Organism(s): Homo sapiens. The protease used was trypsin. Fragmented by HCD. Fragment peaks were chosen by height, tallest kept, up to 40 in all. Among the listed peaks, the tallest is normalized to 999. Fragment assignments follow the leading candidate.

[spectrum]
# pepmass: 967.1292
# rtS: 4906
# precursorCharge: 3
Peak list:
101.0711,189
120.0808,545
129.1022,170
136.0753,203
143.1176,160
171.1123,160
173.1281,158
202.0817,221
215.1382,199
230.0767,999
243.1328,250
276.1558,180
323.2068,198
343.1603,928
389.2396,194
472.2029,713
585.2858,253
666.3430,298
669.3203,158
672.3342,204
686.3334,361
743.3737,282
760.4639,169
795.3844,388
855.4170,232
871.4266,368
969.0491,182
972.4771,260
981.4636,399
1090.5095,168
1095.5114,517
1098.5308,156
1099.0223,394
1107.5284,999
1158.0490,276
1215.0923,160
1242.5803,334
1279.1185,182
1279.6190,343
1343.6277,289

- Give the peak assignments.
  - y2, 276.1558
- y3, 389.2396
- y5, 666.3430
- y6, 795.3844
- y7, 981.4636
- y8, 1095.5114
- y9, 1242.5803
- y10, 1343.6277
- y18++, 1107.5284
- y19++, 1158.0490
- y21++, 1279.1185
- b2, 230.0767
- b3, 343.1603
- b4, 472.2029
- b5, 585.2858
- b6, 686.3334
- y1-H2O, 129.1022
- y18-H2O++, 1098.5308
- y18-NH3++, 1099.0223
- a2, 202.0817
- int LT, 215.1382
- int IE, 243.1328
- int PPK, 323.2068
- int PPKGYE, 672.3342
- imm Q, 101.0711
- imm F, 120.0808
- imm Y, 136.0753
- y21++ M+1, 1279.6190

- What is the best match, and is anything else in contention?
  NDIELTPPKGYEAQTFNWENYLEK
Estimated confidence: high, 99%

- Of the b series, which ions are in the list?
  b2, b3, b4, b5 and b6.

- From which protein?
  Lethal(3)malignant brain tumor-like protein 2 (L3MBTL2, Q969R5), residues 493 to 516.